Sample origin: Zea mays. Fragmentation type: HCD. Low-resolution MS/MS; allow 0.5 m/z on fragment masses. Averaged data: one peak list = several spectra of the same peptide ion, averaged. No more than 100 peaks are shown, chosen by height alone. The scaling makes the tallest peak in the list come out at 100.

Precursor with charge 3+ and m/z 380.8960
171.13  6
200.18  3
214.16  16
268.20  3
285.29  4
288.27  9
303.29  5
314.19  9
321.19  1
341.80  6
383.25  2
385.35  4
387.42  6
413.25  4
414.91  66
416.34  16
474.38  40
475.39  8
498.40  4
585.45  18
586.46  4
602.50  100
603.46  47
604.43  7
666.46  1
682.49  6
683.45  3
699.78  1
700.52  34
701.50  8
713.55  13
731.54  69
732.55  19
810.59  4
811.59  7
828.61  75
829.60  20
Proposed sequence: AAAVPESVLRK, 99%
Modifications: none; Elemental formula: C50H89N15O15; Monoisotopic mass: 1139.6663 Da; Explained intensity: 74%
Matched peaks: 303.29 = y(2), 416.34 = y(3), 602.50 = y(5), 731.54 = y(6), 828.61 = y(7), 414.91 = y(7)++, 214.16 = b(3), 585.45 = y(5)-NH3, 713.55 = y(6)-H2O, 811.59 = y(7)-NH3, 586.46 = y(5)-NH3 13C, 603.46 = y(5) 13C, 732.55 = y(6) 13C, 829.60 = y(7) 13C